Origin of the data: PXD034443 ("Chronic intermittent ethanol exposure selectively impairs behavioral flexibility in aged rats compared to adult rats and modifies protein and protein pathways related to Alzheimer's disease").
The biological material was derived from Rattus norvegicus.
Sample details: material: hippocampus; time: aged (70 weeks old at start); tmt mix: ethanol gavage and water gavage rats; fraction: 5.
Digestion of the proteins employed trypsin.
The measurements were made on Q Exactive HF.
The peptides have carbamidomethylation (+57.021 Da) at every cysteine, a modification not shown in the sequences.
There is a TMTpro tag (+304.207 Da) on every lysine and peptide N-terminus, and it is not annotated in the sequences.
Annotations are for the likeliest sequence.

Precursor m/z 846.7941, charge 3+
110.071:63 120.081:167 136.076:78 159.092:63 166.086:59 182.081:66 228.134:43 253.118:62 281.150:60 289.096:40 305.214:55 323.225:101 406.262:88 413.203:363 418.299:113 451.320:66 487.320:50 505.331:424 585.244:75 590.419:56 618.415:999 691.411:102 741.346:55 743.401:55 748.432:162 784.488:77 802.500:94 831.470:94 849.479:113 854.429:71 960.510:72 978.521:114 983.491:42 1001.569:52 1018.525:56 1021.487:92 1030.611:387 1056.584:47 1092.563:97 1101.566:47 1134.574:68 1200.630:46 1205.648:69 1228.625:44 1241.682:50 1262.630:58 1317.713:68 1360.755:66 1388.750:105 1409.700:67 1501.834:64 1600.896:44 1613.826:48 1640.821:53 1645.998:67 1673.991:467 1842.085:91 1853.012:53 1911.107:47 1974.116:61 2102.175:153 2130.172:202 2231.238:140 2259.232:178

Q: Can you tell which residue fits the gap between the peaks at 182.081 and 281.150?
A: The two peaks differ by 99.069; this matches valine (V), residue mass 99.068.

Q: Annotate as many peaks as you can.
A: 182.081 -> y1 +Y, 281.150 -> y2 +V, 1021.487 -> y8, 1134.574 -> y9 +L, 1262.630 -> y10 +Q, 1409.700 -> y11 +F, 406.262 -> b1 +T, 505.331 -> b2 +V, 618.415 -> b3 +I, 802.500 -> b5 +PS, 1030.611 -> b7 +LD, 1673.991 -> b12, 1842.085 -> b14 +PA, 2130.172 -> b16 +CQ, 487.320 -> b2-H2O, 784.488 -> b5-H2O, 1056.584 -> b16-H2O 2+, 590.419 -> a3, 1645.998 -> a12, 2102.175 -> a16, 228.134 -> int QV, 289.096 -> int CQ, 413.203 -> int PSLD, 585.244 -> int PACQQ, 120.081 -> F immonium, 136.076 -> Y immonium, 305.214 -> cleaved tag

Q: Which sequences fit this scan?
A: TVIPSLDVFQLRPACQQVY (99%)

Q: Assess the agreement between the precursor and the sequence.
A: Calculation gives m/z 846.7952, hence an error of -1.3 ppm.

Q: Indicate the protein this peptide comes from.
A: Phosphatidylinositol transfer protein, membrane-associated 2 (Pitpnm2, A0A8I6AUE0), residues 724 to 742.

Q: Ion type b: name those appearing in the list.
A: b1, b2, b3, b5, b7, b12, b14 and b16.

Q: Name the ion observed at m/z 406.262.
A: m/z 406.262: b1, the first residue (T), charge 1+.